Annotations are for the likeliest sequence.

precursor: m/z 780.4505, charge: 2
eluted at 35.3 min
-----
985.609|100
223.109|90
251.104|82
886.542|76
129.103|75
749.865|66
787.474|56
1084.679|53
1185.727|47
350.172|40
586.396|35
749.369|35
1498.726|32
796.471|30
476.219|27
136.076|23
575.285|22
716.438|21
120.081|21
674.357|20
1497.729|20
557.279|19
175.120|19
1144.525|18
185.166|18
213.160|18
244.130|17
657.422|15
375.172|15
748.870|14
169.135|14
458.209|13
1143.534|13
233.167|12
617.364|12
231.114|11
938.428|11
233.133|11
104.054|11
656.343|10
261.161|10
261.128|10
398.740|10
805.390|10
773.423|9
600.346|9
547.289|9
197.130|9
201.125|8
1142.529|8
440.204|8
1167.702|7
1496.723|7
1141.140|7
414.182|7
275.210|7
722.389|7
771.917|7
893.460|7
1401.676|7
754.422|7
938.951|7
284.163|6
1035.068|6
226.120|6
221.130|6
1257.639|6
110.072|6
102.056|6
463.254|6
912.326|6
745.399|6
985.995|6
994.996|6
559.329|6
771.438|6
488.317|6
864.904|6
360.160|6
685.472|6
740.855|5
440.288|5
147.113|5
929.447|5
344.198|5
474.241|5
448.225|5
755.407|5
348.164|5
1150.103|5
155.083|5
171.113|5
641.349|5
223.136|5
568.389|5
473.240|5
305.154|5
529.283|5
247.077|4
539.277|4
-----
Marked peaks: y1+ +R (175.120) | y4+ +TLV (488.317) | y5+ +E (617.364) | y6+ +V (716.438) | y7+ +A (787.474) | y8+ +V (886.542) | y9+ +V (985.609) | y10+ +V (1084.679) | y11+ +T (1185.727) | y12++ +K (657.422) | b2+ +MD (247.077) | b3+ +K (375.172) | b4+ +T (476.219) | b5+ +V (575.285) | b6+ +V (674.357) | b7+ +V (773.423) | y5-NH3+ (600.346) | y11-H2O+ (1167.702) | b4-H2O+ (458.209) | b5-H2O+ (557.279) | b6-H2O+ (656.343) | b7-H2O+ (755.407) | a4+ (448.225) | p-H2O++ (771.438) | Imm-E (102.056) | Imm-M (104.054)
Rank 1: MDKTVVVAVETLVR [firm, 99%]
Calculated mass: 1558.8753 Da | Cleavages seen: 10 of 13 | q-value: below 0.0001 | Precursor neutral mass: 1558.886 Da | Residues the ladder does not order: M1-D2, T11-V13

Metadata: Species sampled: Desulfofundulus sp. TPOSR. Sample details: strain: TPOSR (DSM 110707); genome: GCF_011393055.1; material: cells; treatment: lactate (20 mM) as electron donor; time: mid-exponential phase. The proteins had been digested by trypsin. Fragment spectra were generated by HCD and measured on Orbitrap Exploris 480.